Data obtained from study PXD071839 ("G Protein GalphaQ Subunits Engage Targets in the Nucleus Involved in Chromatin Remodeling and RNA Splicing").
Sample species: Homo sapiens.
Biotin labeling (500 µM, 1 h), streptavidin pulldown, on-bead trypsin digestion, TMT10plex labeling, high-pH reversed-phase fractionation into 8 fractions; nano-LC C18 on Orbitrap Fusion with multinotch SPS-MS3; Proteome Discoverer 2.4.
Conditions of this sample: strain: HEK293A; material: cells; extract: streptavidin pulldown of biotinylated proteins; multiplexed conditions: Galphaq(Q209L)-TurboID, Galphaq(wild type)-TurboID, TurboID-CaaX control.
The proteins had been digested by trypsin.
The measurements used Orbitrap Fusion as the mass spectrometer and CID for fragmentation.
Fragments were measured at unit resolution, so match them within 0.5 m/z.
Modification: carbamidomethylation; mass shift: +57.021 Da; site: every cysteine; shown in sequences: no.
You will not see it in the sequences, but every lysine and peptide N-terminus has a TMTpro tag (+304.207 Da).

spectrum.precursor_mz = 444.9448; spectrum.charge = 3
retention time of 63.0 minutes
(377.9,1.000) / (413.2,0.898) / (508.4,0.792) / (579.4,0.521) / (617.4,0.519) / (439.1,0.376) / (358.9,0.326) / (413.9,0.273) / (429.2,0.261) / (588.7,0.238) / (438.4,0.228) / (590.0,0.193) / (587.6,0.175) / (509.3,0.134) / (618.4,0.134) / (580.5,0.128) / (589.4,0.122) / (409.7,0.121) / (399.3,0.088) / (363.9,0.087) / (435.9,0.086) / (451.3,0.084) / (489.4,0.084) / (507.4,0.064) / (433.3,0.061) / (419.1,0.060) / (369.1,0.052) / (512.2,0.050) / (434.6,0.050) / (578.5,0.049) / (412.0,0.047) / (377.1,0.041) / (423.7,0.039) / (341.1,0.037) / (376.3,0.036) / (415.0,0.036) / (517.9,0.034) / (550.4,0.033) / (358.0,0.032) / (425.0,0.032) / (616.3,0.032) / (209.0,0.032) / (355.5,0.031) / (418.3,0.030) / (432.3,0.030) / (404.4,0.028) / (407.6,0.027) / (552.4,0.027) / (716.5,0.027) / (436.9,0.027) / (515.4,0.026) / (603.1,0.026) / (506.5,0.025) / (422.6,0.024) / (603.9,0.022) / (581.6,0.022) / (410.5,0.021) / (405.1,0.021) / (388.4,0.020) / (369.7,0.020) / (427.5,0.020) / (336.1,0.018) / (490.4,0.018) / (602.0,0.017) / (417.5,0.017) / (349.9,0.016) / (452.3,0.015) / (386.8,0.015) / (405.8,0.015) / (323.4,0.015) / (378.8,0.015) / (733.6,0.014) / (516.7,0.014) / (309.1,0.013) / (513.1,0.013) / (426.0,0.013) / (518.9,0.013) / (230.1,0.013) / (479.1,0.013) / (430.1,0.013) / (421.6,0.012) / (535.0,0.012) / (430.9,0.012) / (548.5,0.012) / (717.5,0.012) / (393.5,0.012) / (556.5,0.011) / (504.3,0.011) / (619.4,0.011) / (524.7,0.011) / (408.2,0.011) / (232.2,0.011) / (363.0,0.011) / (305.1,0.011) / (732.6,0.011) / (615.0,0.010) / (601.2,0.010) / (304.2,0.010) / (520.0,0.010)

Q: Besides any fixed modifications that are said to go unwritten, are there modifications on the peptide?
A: No reportable modification.

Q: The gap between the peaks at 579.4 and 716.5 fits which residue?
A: Taking the difference yields 137.1, in agreement with histidine (H), residue mass 137.1.

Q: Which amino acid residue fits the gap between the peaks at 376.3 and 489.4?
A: Gap: 113.1 | Match: leucine or isoleucine (L/I) | Residue mass: 113.1

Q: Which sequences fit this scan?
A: ALQHAGK [99%]

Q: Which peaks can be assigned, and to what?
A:
358.9	y4^2
376.3	b1
377.9	b4^2
413.2	b5^2
439.1	parent-H2O^3
451.3	y1
452.3	y1+i
489.4	b2
508.4	y2
509.3	y2+i
579.4	y3
580.5	y3+i
589.4	a3
617.4	b3
618.4	b3+i
716.5	y4
717.5	y4+i

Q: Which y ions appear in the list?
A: y1, y2, y3 and y4.